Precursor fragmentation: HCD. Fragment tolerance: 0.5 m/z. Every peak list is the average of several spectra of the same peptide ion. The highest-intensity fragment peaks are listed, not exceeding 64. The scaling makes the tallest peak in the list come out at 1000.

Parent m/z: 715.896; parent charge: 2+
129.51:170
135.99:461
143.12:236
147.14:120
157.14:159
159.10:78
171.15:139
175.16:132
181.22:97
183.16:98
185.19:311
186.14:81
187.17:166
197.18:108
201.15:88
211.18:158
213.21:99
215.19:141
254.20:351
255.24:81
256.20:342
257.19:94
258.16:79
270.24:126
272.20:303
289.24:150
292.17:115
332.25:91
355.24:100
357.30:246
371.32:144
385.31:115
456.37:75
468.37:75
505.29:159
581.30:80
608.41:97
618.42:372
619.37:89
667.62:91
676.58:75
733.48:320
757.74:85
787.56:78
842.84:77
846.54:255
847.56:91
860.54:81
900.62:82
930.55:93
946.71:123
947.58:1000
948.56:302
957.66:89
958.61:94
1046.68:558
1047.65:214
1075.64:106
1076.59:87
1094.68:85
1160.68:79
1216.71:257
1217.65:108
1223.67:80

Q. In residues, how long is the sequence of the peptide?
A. Length: 13 residues.

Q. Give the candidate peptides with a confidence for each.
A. {"LTGLVTLDISENR": "99%"}

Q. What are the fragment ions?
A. 157.14 = y1-H2O, 175.16 = y1, 187.17 = a2, 197.18 = b2-H2O, 215.19 = b2, 254.20 = b3-H2O, 272.20 = b3, 289.24 = y2, 357.30 = a4, 385.31 = b4, 456.37 = a5, 505.29 = y4, 618.42 = y5, 619.37 = y5+i, 733.48 = y6, 846.54 = y7, 847.56 = y7+i, 930.55 = y8-NH3, 947.58 = y8, 948.56 = y8+i, 1046.68 = y9, 1047.65 = y9+i, 1216.71 = y11, 1217.65 = y11+i

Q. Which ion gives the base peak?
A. Peak at m/z 947.58, assigned y8: the last 8 residues (TLDISENR), charge 1+.

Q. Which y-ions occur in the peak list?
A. y1, y2, y4, y5, y6, y7, y8, y9 and y11.

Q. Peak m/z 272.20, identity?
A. The peak at m/z 272.20 is the ion b3, which here means the first 3 residues (LTG), charge 1+.

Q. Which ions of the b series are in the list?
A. b2, b3 and b4.